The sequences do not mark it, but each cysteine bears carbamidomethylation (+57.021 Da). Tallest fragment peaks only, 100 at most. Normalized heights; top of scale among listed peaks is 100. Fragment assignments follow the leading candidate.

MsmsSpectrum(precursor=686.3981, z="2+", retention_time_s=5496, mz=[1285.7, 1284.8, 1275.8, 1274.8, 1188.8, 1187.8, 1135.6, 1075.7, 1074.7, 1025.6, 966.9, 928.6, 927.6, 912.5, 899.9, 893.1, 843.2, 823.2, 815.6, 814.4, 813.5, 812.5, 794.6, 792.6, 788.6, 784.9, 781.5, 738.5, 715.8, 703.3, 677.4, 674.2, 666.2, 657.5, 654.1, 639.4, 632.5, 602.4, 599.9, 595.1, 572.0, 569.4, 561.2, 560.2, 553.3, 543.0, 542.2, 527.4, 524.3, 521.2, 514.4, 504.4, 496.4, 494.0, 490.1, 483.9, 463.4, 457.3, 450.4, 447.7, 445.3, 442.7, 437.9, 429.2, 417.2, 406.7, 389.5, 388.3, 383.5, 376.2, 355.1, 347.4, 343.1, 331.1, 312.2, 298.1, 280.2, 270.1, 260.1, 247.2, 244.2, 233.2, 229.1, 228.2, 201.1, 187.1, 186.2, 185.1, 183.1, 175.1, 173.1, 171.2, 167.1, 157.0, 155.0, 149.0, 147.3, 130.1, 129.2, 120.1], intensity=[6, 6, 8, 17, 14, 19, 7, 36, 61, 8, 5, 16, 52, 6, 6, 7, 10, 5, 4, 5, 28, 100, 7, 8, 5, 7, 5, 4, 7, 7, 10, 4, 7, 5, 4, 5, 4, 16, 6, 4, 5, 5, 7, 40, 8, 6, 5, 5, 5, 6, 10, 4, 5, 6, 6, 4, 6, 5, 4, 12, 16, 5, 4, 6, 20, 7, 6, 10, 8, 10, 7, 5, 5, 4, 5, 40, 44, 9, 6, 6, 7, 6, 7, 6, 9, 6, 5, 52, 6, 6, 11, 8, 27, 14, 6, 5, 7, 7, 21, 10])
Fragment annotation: 120.1 (imm. F) | 129.2 (y1-H2O) | 157.0 (a2) | 167.1 (b2-H2O) | 185.1 (b2) | 270.1 (a3) | 280.2 (b3-H2O) | 298.1 (b3) | 388.3 (y4) | 417.2 (a4) | 445.3 (b4) | 560.2 (b5) | 561.2 (b5 iso1) | 602.4 (y6) | 639.4 (b6-H2O) | 657.5 (b6) | 677.4 (p-H2O(2+)) | 794.6 (y8-H2O) | 812.5 (y8) | 813.5 (y8 iso1) | 927.6 (y9) | 928.6 (y9 iso1) | 1074.7 (y10) | 1075.7 (y10 iso1) | 1187.8 (y11) | 1188.8 (y11 iso1) | 1274.8 (y12) | 1275.8 (y12 iso1)
Peptide call: PSIFDPITLGALK
Confidence in the match: 99%
Mass error: +0.5 ppm

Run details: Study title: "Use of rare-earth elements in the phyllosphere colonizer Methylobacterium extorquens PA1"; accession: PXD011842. Organism of origin: Methylorubrum extorquens PA1. Sample details: strain: PA1; material: bacterial cells. Digestion was done with trypsin. The instrument was Orbitrap Fusion, and the fragmentation method was HCD. Fragment tolerance: 0.5 m/z.